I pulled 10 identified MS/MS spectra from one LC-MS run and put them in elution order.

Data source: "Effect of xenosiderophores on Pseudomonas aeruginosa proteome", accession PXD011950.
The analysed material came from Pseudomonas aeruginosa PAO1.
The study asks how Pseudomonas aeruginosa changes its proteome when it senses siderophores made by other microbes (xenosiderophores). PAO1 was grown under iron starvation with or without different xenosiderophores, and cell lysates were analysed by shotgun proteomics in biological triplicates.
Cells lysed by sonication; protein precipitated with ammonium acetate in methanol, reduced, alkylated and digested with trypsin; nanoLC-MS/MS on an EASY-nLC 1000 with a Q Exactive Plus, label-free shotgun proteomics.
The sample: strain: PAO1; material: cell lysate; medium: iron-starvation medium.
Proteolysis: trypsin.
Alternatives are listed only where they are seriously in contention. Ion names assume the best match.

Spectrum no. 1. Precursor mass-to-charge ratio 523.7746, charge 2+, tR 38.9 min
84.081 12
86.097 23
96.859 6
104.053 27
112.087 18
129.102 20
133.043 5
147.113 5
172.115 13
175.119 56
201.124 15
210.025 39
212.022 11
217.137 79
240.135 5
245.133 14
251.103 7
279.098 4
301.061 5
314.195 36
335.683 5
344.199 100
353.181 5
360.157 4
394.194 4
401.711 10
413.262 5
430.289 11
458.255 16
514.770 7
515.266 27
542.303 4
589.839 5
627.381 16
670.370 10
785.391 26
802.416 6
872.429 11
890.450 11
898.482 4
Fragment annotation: 175.12 -> y1 | 430.29 -> y3 | 344.20 -> y5++ | 802.42 -> y6 | 401.71 -> y6++ | 458.26 -> y7++ | 245.13 -> b2 | 360.16 -> b3 | 872.43 -> b7 | 314.20 -> y2-NH3 | 413.26 -> y3-NH3 | 542.30 -> y4-NH3 | 670.37 -> y5-NH3 | 335.68 -> y5-NH3++ | 785.39 -> y6-NH3 | 898.48 -> y7-NH3 | 217.14 -> a2 | 514.77 -> parent-H2O++ | 515.27 -> parent-NH3++ | 86.10 -> imm(L/I) | 104.05 -> imm(M) | 112.09 -> imm(R-NH3)
Peptide call: MIDQEVRR [confident, 98%]
Mods: none
Cleavages seen: 5 of 7
Protein match: ATP-dependent zinc metalloprotease FtsH (ftsH, Q9HV48)

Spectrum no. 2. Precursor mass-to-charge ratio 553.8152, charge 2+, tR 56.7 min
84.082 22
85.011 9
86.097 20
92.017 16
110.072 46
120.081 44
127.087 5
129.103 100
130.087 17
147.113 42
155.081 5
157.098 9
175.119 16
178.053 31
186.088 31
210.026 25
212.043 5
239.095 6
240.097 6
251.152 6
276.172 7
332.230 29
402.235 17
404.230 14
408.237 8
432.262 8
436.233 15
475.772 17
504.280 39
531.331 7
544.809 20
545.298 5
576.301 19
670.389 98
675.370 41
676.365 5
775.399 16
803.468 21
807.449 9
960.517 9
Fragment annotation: 147.11 -> y1 | 332.23 -> y3 | 576.30 -> y5 | 675.37 -> y6 | 803.47 -> y7 | 402.24 -> y7++ | 475.77 -> y8++ | 504.28 -> y9++ | 157.10 -> b2 | 432.26 -> b4 | 531.33 -> b5 | 775.40 -> b7 | 960.52 -> b9 | 130.09 -> y1-NH3 | 129.10 -> a2 | 276.17 -> a3 | 544.81 -> parent-H2O++ | 545.30 -> parent-NH3++ | 84.08 -> imm(K-NH3) | 120.08 -> imm(F)
Peptide call: VGFKVEDGKK [confident, 99%]
Mods: none
Cleavages seen: 7 of 9
Protein match: Large ribosomal subunit protein uL24 (rplX, Q9HWE6)

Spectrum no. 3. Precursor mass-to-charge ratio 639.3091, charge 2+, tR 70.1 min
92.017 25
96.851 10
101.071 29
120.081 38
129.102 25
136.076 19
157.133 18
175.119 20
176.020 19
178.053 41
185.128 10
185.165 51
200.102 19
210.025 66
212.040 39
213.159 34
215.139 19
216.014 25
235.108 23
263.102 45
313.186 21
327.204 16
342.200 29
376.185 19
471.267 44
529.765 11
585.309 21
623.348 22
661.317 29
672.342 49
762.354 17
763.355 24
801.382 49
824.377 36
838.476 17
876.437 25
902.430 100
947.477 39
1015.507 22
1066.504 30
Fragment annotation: 175.12 -> y1 | 471.27 -> y4 | 585.31 -> y5 | 672.34 -> y6 | 801.38 -> y7 | 902.43 -> y8 | 1015.51 -> y9 | 263.10 -> b2 | 376.19 -> b3 | 235.11 -> a2 | 101.07 -> imm(Q) | 120.08 -> imm(F)
Peptide call: FDITESNPAQR [confident, 99%]
Mods: none
Cleavages seen: 7 of 10
Protein match: Thiol:disulfide interchange protein DsbD 1 (dsbD1, Q9HUW5)
Probable co-eluting peptide: IVEIYGPESSGK (2+, m/z 639.83): 213.16 -> b2 | 342.20 -> b3 | 661.32 -> y7 | 824.38 -> y8 | 1066.50 -> y10

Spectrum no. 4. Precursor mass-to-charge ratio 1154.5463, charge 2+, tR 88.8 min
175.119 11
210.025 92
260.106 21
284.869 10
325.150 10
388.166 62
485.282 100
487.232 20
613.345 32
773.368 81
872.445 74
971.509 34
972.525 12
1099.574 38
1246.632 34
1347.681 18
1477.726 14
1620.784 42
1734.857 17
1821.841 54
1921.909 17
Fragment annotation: 175.12 -> y1 | 485.28 -> y4 | 613.35 -> y6 | 773.37 -> y7 | 872.45 -> y8 | 971.51 -> y9 | 1099.57 -> y10 | 1246.63 -> y11 | 1347.68 -> y12 | 1620.78 -> y15 | 1821.84 -> y17 | 260.11 -> b2 | 388.17 -> b3 | 487.23 -> b4
Peptide call: VC(+57.02)QVSNGSETFQVVC(+57.02)GAPNVR [confident, 99%]
Mods: carbamidomethylation on C2 and carbamidomethylation on C15
Cleavages seen: 13 of 20
Protein match: Phenylalanine--tRNA ligase beta subunit (pheT, Q9I0A4)

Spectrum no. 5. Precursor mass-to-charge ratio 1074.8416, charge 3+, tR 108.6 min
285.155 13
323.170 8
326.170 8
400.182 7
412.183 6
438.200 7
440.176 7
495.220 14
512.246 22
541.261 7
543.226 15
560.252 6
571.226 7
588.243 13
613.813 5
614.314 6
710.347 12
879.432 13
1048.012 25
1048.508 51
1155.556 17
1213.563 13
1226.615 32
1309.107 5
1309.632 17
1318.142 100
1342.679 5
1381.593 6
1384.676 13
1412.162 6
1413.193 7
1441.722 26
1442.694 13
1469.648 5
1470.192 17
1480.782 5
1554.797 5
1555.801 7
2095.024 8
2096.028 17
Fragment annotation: 710.35 -> y6 | 1226.62 -> y11 | 613.81 -> y11++ | 1384.68 -> y13 | 1441.72 -> y14 | 1554.80 -> y15 | 2095.02 -> y20 | 1048.01 -> y20++ | 1155.56 -> y22++ | 1318.14 -> y25++ | 1412.16 -> y27++ | 285.16 -> b3 | 400.18 -> b4 | 588.24 -> b6 | 440.18 -> b5-NH3 | 571.23 -> b6-NH3 | 560.25 -> a6 | 326.17 -> internal-PLD | 412.18 -> internal-PEAN | 541.26 -> internal-PLDSQ | 614.31 -> y11++ isotope | 1048.51 -> y20++ isotope | 1555.80 -> y15 isotope | 2096.03 -> y20 isotope
Peptide call: NGLDGMPLDSQPEANELGGTPSGFKGEVYSR [probable, 90%]
Mods: none
Cleavages seen: 10 of 30
Protein match: Outer membrane assembly lipoprotein YfiO (PA5441, Q9HTC5)

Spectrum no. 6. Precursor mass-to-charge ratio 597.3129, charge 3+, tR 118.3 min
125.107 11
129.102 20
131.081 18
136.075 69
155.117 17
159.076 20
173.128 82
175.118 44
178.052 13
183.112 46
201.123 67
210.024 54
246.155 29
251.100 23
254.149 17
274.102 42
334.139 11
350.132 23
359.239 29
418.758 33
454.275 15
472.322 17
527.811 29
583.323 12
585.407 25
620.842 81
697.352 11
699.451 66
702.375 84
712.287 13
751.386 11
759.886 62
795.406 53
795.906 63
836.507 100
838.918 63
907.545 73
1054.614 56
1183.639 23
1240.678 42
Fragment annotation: 175.12 -> y1 | 246.16 -> y2 | 359.24 -> y3 | 472.32 -> y4 | 585.41 -> y5 | 699.45 -> y6 | 836.51 -> y7 | 418.76 -> y7++ | 907.55 -> y8 | 454.28 -> y8++ | 1054.61 -> y9 | 527.81 -> y9++ | 1240.68 -> y11 | 620.84 -> y11++ | 702.38 -> y12++ | 759.89 -> y13++ | 795.41 -> y14++ | 838.92 -> y15++ | 201.12 -> b2 | 583.32 -> y10-H2O++ | 183.11 -> b2-H2O | 254.15 -> b3-H2O | 173.13 -> a2 | 131.08 -> internal-SA-CO | 159.08 -> internal-SA | 274.10 -> internal-SAD | 334.14 -> internal-GEF | 350.13 -> internal-ADY | 136.08 -> imm(Y) | 795.91 -> y14++ isotope
Peptide call: LSADYGEFAHNLLLAR [confident, 99%]
Mods: none
Cleavages seen: 14 of 15
Protein match: Probable ATP-binding component of ABC transporter (PA4223, Q9HWG6)

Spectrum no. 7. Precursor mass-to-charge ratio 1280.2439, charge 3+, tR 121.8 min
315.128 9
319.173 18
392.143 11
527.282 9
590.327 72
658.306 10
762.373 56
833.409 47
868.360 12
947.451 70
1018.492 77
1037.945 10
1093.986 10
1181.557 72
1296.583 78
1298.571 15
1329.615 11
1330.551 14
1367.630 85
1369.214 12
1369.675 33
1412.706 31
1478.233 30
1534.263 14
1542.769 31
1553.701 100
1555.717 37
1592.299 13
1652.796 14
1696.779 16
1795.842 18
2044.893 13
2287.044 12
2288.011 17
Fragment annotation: 319.17 -> y3 | 590.33 -> y6 | 762.37 -> y8 | 833.41 -> y9 | 947.45 -> y10 | 1018.49 -> y11 | 1181.56 -> y12 | 1296.58 -> y13 | 1367.63 -> y14 | 1553.70 -> y15 | 1652.80 -> y16 | 527.28 -> b5 | 1696.78 -> b17 | 1795.84 -> b18 | 1093.99 -> b21++ | 1329.62 -> b25++ | 392.14 -> internal-FDE
Peptide call: LVDQASGSVAPTHDC(+57.02)SAVFDEVWADYANAGDGTLSGR [probable, 90%]
Mods: carbamidomethylation on C15
Cleavages seen: 14 of 36
Protein match: PvdP (pvdP, Q9I188)

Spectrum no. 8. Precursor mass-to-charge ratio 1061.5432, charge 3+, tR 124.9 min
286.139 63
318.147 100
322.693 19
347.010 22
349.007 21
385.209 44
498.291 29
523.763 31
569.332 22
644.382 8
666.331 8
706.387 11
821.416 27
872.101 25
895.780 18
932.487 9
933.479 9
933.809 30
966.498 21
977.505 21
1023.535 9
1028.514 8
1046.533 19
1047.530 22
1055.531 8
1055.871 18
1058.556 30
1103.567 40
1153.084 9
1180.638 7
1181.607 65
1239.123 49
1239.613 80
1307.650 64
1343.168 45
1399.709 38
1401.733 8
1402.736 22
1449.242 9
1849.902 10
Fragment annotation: 644.38 -> y5 | 322.69 -> y5++ | 1046.53 -> y9 | 523.76 -> y9++ | 666.33 -> y12++ | 1103.57 -> y21++ | 1153.08 -> y22++ | 1181.61 -> y23++ | 1239.12 -> y24++ | 1307.65 -> y25++ | 1343.17 -> y26++ | 1399.71 -> y27++ | 1449.24 -> y28++ | 966.50 -> y28+++ | 286.14 -> b3 | 385.21 -> b4 | 498.29 -> b5 | 569.33 -> b6 | 706.39 -> b7 | 821.42 -> b8 | 977.51 -> b10 | 1028.51 -> y9-H2O | 1055.53 -> parent-H2O+++ | 1055.87 -> parent-NH3+++ | 1047.53 -> y9 isotope
Peptide call: DAVVLAHDGVGGTQLVGYVVADSAEDAERLR [probable, 90%]
Mods: none
Cleavages seen: 11 of 30
Protein match: Pyoverdine synthetase D (pvdD, Q9I182)

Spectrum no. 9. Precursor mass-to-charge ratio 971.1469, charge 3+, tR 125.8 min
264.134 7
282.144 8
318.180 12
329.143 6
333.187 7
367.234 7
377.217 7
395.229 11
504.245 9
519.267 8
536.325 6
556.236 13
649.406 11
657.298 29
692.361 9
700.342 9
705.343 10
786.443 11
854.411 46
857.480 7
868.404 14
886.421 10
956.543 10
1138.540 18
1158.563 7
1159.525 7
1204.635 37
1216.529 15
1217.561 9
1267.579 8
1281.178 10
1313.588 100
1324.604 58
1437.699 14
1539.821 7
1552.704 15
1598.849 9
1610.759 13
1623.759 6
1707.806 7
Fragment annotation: 700.34 -> y5 | 886.42 -> y6 | 1159.53 -> y9 | 1216.53 -> y10 | 1313.59 -> y11 | 657.30 -> y11++ | 1610.76 -> y14 | 1707.81 -> y15 | 854.41 -> y15++ | 649.41 -> b5 | 1204.64 -> b11 | 1598.85 -> b15 | 519.27 -> y4-H2O | 264.13 -> internal-PPS-H2O | 282.14 -> internal-PPS | 395.23 -> internal-PPSL | 536.33 -> internal-KIFF | 556.24 -> internal-PDASGQ
Peptide call: IKIFFPDASGQPPSLPGGSEWYQAYR [probable, 90%]
Mods: none
Cleavages seen: 8 of 25
Protein match: FAD-binding FR-type domain-containing protein (PA2033, Q9I282)

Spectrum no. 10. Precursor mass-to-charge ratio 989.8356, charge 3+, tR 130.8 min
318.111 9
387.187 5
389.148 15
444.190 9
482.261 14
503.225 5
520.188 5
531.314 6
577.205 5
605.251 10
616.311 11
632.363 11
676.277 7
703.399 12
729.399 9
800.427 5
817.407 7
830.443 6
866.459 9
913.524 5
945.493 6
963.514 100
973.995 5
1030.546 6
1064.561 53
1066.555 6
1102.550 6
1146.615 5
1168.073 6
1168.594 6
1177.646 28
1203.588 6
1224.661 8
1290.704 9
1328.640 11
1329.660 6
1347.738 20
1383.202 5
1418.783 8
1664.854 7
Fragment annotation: 531.31 -> y5 | 632.36 -> y6 | 703.40 -> y7 | 866.46 -> y8 | 963.51 -> y9 | 482.26 -> y9++ | 1064.56 -> y10 | 1177.65 -> y11 | 1347.74 -> y13 | 1418.78 -> y14 | 1664.85 -> y16 | 1146.62 -> y22++ | 1224.66 -> y24++ | 1383.20 -> y27++ | 389.15 -> b4 | 520.19 -> b5 | 577.21 -> b6 | 676.28 -> b7 | 945.49 -> y9-H2O | 318.11 -> internal-MAD | 387.19 -> internal-DSIA
Peptide call: AMADMGVDSIAIKDMAGLLTPYATGDLVK [confident, 99%]
Mods: none
Cleavages seen: 15 of 28
Protein match: Probable transcarboxylase subunit (PA5435, Q9HTD1)